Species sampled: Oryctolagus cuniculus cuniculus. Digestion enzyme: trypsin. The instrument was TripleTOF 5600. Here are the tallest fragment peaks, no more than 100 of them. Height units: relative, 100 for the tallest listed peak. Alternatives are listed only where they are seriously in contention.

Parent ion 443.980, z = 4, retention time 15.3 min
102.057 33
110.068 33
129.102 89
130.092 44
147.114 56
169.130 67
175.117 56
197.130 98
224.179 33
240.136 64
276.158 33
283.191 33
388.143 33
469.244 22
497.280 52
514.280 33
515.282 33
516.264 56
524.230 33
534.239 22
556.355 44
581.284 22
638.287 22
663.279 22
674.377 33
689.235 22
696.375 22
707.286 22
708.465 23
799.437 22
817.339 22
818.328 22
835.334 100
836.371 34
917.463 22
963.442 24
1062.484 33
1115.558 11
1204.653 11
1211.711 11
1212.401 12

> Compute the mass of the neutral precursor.
Result 1771.891 Da; calc: (m/z − 1.00728) × 4.

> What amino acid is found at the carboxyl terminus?
Lysine, K.

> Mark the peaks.
mz,ion
147.11,y(1) +K
276.16,y(2) +E
534.24,y(4) +EE
663.28,y(5) +E
835.33,y(7) +GD
963.44,y(8) +K
1062.48,y(9) +V
581.28,y(10)^2+ +V
515.28,b(5)
129.10,y(1)-H2O
224.18,b(2)-H2O
497.28,b(5)-H2O

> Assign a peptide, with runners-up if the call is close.
KLDGTPVVKGDEEEEK
Match confidence: 0.99